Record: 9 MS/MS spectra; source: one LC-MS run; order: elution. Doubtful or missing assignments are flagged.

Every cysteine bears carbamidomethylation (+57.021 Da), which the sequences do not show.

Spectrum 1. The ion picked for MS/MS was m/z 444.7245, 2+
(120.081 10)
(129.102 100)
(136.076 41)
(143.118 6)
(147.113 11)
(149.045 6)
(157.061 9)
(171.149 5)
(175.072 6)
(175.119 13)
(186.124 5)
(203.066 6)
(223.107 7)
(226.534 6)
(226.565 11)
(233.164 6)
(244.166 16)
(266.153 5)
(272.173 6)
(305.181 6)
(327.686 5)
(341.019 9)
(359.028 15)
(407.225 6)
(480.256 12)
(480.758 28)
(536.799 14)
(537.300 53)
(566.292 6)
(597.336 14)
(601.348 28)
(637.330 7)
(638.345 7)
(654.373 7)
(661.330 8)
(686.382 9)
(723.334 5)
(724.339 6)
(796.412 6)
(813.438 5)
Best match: SDGQGSLPK
Confidence in the match: 0.50
Interpreted peaks: y1 +K = 147.113; y2 +P = 244.166; y7 = 686.382; b2 +SD = 203.066; y1-18 = 129.102; b8-18 = 724.339; a2 = 175.072

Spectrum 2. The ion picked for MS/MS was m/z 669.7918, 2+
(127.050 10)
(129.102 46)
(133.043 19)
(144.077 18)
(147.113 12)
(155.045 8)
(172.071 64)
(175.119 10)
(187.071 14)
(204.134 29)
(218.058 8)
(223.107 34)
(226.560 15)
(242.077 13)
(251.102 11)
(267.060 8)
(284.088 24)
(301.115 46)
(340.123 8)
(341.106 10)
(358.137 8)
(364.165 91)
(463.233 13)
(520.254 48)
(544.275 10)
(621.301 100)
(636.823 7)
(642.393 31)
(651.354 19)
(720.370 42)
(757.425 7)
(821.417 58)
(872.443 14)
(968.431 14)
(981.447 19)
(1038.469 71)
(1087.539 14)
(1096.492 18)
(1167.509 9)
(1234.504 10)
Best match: NGEGCTVTGVCGK
Confidence in the match: 0.99
Interpreted peaks: y1 +K = 147.113; y2 +G = 204.134; y3 +C = 364.165; y4 +V = 463.233; y5 +G = 520.254; y6 +T = 621.301; y7 +V = 720.370; y8 +T = 821.417; y9 +C = 981.447; y10 +G = 1038.469; y11 +E = 1167.509; b2 +NG = 172.071; b3 +E = 301.115; b4 +G = 358.137; y1-18 = 129.102; b2-17 = 155.045; b3-17 = 284.088; b4-18 = 340.123; b4-17 = 341.106; a2 = 144.077; int(GE) = 187.071; int(GC) = 218.058; imm(C(cam)) = 133.043

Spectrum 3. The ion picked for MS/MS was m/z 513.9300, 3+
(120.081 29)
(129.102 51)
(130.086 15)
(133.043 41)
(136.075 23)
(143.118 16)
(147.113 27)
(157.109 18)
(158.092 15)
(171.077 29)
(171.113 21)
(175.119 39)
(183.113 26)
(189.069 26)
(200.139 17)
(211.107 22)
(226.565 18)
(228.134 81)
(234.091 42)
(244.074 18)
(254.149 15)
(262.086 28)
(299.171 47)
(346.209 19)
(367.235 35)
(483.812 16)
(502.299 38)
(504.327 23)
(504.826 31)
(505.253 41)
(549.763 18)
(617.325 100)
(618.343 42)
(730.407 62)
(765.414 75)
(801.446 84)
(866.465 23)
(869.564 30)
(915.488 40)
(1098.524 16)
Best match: VAATVGEDEHSVGLR
Confidence in the match: 0.60
Interpreted peaks: y1 +R = 175.119; y10 = 1098.524; y10(2+) = 549.763; b2 +VA = 171.113; y1-18 = 157.109; y1-17 = 158.092; a2 = 143.118

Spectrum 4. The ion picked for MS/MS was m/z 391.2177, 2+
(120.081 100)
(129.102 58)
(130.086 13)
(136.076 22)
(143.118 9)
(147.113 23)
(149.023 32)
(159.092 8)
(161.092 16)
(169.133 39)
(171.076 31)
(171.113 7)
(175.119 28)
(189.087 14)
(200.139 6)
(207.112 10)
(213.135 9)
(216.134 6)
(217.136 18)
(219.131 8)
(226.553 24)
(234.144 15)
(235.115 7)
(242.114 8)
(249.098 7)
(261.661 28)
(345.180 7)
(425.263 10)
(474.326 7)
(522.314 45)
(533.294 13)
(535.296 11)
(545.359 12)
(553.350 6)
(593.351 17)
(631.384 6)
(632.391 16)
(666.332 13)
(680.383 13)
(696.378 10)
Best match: TSAPHLR
Confidence in the match: 0.99
Interpreted peaks: y1 +R = 175.119; y3 +HL = 425.263; y4 +P = 522.314; y4(2+) = 261.661; y5 +A = 593.351; y6 +S = 680.383; b2 +TS = 189.087; b2-18 = 171.076; b3-18 = 242.114; a2 = 161.092

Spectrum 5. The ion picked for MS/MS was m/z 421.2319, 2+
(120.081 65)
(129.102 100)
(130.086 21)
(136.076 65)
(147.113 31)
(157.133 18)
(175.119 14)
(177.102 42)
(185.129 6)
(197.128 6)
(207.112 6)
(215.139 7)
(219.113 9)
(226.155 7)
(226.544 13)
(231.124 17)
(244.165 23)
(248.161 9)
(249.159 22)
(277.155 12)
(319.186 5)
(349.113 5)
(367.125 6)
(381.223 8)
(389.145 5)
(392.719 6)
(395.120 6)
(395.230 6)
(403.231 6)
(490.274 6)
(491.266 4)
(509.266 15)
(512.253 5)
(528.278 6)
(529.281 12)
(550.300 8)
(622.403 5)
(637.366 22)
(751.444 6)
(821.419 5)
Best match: GFKNFTK
Confidence in the match: 0.99
Interpreted peaks: y1 +K = 147.113; y2 +T = 248.161; y3 +F = 395.230; y4 +N = 509.266; y5 +K = 637.366; y5(2+) = 319.186; y6(2+) +F = 392.719; y1-18 = 129.102; y1-17 = 130.086; y4-18 = 491.266; a2 = 177.102; imm(F) = 120.081

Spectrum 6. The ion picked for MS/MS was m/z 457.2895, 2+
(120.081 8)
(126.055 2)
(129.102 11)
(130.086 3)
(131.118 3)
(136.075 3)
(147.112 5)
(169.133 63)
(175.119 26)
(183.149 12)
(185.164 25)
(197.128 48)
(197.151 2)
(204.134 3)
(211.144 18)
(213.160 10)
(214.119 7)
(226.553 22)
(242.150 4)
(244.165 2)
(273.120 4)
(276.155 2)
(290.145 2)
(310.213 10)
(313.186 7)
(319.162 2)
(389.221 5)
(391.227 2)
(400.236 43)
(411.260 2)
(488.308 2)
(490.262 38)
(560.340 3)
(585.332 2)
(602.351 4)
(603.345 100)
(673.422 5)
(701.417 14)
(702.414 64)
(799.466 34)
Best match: IVVNVLEK
Confidence in the match: 0.85
Interpreted peaks: y1 +K = 147.112; y2 +E = 276.155; y4 +VL = 488.308; y5 +N = 602.351; y6 +V = 701.417; b2 +IV = 213.160; y1-18 = 129.102; y1-17 = 130.086; a2 = 185.164

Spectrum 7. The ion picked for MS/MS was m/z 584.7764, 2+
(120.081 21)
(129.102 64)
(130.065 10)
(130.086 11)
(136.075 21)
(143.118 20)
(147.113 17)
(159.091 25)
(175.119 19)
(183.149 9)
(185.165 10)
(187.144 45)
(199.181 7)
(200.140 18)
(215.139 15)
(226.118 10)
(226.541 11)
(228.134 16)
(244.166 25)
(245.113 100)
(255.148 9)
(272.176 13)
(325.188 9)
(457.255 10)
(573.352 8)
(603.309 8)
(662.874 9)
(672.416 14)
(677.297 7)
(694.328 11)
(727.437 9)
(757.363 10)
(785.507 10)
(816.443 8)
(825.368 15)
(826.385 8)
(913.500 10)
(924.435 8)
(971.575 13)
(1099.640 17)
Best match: WLEQHMVPE
Confidence in the match: 0.35
Interpreted peaks: y2 +PE = 245.113; b5 = 694.328; b6 +M = 825.368; b7 +V = 924.435; b5-17 = 677.297; a2 = 272.176; imm(W) = 159.091

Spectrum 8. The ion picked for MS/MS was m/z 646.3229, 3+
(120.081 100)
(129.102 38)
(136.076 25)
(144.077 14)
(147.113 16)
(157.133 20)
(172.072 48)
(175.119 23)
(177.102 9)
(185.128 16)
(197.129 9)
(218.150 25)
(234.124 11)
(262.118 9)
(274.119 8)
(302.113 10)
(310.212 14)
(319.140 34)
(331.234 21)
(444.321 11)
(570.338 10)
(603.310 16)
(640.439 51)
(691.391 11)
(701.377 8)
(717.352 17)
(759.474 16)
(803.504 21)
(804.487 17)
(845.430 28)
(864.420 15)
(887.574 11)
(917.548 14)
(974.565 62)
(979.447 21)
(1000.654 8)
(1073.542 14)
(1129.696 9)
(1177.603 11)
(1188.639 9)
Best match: RQAITMSGLDFNGIEER
Confidence in the match: 0.99
Interpreted peaks: y1 +R = 175.119; y5 = 603.310; y6 +N = 717.352; y7 +F = 864.420; y8 +D = 979.447; b5 = 570.338; b6 +M = 701.377; b8 +SG = 845.430; b10 +LD = 1073.542; int(FNG) = 319.140; imm(F) = 120.081

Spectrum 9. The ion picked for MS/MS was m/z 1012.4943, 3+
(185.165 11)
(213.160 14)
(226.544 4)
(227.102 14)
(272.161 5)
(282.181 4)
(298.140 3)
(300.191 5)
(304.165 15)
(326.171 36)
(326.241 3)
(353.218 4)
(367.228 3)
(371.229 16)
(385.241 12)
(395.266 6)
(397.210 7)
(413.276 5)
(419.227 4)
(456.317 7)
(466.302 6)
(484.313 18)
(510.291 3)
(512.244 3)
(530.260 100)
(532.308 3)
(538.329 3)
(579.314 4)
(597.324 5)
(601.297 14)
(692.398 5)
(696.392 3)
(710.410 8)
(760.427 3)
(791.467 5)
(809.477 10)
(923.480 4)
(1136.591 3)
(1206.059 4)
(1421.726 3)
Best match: VIIADNPNNNEGNNIDGLNVYDIINASK with a sodium ion in place of a proton (+21.982 Da); the site is not settled
Confidence in the match: 0.40
Interpreted peaks: y4 = 419.227; y5 +I = 532.308; y8 +YDI = 923.480; y10 +NV = 1136.591; y13 +DGL = 1421.726; b2 +VI = 213.160; b3 +I = 326.241; a2 = 185.165

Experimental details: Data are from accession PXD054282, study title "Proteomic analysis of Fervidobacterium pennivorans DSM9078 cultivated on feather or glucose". Organism: Fervidobacterium pennivorans DSM 9078. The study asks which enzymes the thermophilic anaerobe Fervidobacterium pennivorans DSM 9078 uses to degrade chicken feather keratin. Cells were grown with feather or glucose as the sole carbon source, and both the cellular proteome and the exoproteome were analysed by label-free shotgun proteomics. Recorded for this sample: strain: DSM 9078; genome: CP003260. Protein digestion was performed with trypsin. Instrument used: Orbitrap Exploris 480.